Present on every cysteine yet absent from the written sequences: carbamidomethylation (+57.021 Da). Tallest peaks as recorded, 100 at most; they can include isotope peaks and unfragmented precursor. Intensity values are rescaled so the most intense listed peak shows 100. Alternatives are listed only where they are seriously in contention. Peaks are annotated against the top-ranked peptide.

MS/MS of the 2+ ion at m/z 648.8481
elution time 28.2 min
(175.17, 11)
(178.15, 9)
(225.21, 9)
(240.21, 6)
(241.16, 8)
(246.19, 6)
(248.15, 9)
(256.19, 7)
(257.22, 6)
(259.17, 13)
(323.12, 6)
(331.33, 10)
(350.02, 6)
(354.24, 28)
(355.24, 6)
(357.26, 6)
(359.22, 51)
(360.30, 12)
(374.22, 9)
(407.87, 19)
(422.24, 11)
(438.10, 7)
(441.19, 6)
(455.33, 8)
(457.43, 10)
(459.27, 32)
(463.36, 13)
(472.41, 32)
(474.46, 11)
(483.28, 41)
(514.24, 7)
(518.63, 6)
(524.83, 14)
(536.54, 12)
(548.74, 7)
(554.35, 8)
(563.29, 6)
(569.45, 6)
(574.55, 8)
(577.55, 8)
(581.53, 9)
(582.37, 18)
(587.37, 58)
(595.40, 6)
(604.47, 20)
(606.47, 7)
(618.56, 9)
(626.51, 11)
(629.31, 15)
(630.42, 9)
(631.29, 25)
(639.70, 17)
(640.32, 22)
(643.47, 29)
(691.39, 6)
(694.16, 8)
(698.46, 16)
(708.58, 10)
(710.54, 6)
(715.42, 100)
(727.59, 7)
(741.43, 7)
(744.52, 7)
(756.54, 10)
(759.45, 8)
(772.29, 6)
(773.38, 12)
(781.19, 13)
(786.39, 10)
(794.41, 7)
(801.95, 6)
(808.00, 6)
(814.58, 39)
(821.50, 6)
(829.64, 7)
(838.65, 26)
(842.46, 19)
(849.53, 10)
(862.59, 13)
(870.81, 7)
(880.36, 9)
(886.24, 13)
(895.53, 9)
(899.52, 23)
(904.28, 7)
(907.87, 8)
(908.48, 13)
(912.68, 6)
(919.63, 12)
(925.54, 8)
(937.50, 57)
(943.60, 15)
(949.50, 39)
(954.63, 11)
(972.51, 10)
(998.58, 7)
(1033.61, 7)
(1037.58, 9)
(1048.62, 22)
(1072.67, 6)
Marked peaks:
- 715.42: y6
- 587.37: y5
- 937.50: b8
- 483.28: b4
- 814.58: y7
- 459.27: y4
- 472.41: y8(2+)
- 354.24: b3
- 407.87: y7(2+)
- 582.37: b5
- 698.46: y6-17
- 943.60: y8
- 360.30: y3
- 919.63: b8-18
- 175.17: y1
- 225.21: b2
- 455.33: a4
- 554.35: a5
- 925.54: y8-18
- 1033.61: b9-18
- 710.54: b6
- 821.50: b7-17
- 569.45: y5-18
- 355.24: b3 iso1
- 246.19: y2
- 1072.67: y9
Peptide: (pyro)-QLEEVQKVNAR (confidence 99%)
Modifications: cyclisation to pyroglutamate on the N-terminus | Precursor mass error: -1.3 ppm | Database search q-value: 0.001 | Observed mass: 1295.682 Da

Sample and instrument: Digestion enzyme: trypsin. Data were collected on Orbitrap Fusion Lumos. Fragment masses are of low resolution, good to about 0.5 m/z.